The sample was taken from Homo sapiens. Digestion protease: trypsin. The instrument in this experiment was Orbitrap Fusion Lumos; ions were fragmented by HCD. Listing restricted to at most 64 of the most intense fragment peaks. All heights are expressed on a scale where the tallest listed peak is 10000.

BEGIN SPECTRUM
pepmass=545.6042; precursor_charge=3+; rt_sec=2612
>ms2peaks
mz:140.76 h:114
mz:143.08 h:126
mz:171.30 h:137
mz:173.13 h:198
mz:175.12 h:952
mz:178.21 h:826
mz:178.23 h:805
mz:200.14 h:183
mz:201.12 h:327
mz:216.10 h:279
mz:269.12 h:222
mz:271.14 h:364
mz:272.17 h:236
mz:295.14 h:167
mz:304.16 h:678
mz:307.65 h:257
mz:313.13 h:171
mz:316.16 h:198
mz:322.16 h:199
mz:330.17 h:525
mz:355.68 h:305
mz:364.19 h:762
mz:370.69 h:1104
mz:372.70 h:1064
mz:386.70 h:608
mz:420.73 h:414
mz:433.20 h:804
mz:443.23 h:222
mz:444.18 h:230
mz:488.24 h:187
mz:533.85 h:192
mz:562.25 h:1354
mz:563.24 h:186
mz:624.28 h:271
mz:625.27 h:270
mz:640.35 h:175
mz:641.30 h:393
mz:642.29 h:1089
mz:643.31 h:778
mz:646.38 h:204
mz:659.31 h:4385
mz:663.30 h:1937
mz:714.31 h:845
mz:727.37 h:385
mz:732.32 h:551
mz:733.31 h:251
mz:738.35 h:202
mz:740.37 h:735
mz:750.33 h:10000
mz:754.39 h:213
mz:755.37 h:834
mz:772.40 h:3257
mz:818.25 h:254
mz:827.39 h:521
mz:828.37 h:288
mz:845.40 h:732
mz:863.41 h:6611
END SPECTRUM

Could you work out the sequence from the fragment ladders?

Precursor: m/z 545.6042; charge: 3+; neutral mass: 1633.791 Da.

Reading the y ions from the C-terminus, with water plus a proton (19.018) as the start:
y1 175.12: +156.10 = R
y2 304.16: +129.04 = E
y3 433.20: +129.04 = E
y4 562.25: +129.05 = E
y5 663.30: +101.05 = T
y6 750.33: +87.03 = S
y7 863.41: +113.08 = L/I
Step from the final y ion to the whole peptide (MH+): 771.39 = a gap of unknown composition

b fragments, read from the N-terminus, starting with one proton (1.007):
b 659.31: +658.30 = a gap of unknown composition
b 772.40: +113.09 = L/I

These steps get as far as [658.30]LLSTEEER, leaving the gaps open. Mass does not tell L from I, so L stands for either.

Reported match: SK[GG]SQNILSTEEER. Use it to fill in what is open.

SK[GG]SQN weighs 658.303, for the gap of 658.30.
Whole peptide: calculated 1633.791 Da, measured 1633.791.

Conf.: 0.99
Fragment ions:
175.12,y1
304.16,y2
433.20,y3
562.25,y4
663.30,y5
750.33,y6
863.41,y7
659.31,b5
772.40,b6
386.70,b6++
732.32,y6-H2O
845.40,y7-H2O
641.30,b5-H2O
642.29,b5-NH3
755.37,b6-NH3
173.13,internal LS-CO
201.12,internal LS
443.23,internal SQNI